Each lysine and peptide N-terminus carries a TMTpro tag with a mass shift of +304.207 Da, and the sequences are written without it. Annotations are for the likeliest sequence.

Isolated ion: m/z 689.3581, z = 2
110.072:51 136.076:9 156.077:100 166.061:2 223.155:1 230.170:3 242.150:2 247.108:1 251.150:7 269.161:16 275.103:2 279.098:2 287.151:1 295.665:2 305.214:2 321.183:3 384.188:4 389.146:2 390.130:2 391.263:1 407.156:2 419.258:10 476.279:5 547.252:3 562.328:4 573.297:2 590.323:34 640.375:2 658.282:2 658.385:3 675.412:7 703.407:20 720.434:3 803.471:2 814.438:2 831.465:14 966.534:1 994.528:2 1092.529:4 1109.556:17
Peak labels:
156.077 → y1+
269.161 → y2+
384.188 → y3+
547.252 → y4+
419.258 → b1+
476.279 → b2+
590.323 → b3+
703.407 → b4+
831.465 → b5+
994.528 → b6+
1109.556 → b7+
251.150 → y2-H2O+
658.282 → y5-NH3+
573.297 → b3-NH3+
814.438 → b5-NH3+
1092.529 → b7-NH3+
391.263 → a1+
562.328 → a3+
675.412 → a4+
803.471 → a5+
966.534 → a6+
242.150 → LQ internal
279.098 → YD internal
407.156 → QYD internal
110.072 → Imm-H
136.076 → Imm-Y
305.214 → intact tag
ID: NGNLQYDLH [confident]
PTMs: only the fixed ones
Monoisotopic mass: 1376.7009 Da
Explained intensity: 92%
Bonds covered: 8 of 8
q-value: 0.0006
Neutral mass: 1376.702 Da
Termini: one end was not made by the enzyme
Order not shown by the fragments: none

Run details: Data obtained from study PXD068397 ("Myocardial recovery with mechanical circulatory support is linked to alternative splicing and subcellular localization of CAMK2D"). The sample originates from Homo sapiens. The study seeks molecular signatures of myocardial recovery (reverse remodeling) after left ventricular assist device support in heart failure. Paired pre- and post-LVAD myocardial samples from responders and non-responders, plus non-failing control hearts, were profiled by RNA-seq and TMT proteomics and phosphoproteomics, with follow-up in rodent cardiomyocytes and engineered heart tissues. Digestion enzyme: trypsin. Which instrument? Q Exactive HF-X. Processing: isotope clusters collapsed and converted to charge 1; other peaks left as measured.